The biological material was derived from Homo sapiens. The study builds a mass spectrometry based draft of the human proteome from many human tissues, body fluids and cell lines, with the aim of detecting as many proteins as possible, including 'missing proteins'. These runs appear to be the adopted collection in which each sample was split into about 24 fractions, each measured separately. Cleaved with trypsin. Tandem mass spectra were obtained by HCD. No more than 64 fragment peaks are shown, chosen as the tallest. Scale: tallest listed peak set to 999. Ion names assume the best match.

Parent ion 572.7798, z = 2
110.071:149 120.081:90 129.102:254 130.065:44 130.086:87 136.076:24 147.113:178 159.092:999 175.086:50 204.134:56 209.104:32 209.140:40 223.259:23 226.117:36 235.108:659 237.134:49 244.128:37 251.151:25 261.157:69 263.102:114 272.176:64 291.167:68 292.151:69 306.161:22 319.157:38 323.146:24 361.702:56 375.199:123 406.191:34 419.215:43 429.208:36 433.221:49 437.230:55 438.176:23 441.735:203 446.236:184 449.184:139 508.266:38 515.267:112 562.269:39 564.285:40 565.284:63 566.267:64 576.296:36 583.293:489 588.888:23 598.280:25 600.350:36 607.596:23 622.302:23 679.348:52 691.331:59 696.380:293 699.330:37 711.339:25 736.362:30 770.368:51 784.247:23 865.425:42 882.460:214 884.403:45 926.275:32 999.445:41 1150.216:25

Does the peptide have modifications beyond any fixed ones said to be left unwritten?
None.

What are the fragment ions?
y1 +K 147.113; y2 +N 261.157; y3 +N 375.199; y4 +A 446.236; y5 +H 583.293; y5^2+ 292.151; y6 +L 696.380; y7 +W 882.460; y7^2+ 441.735; y8^2+ +F 515.267; b2 +DF 263.102; b3 +W 449.184; b4 +L 562.269; b5 +H 699.330; b6 +A 770.368; b7 +N 884.403; y1-H2O 129.102; y1-NH3 130.086; y2-NH3 244.128; y4-NH3 429.208; y5-NH3 566.267; y6-NH3 679.348; y7-NH3 865.425; y7-NH3^2+ 433.221; a2 235.108; HA internal 209.104; LH internal 251.151; HAN internal 323.146; WLH internal 437.230; WLHA internal 508.266; imm. H 110.071; imm. F 120.081; imm. W 159.092

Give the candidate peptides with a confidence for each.
  DFWLHANNK (confidence 0.99)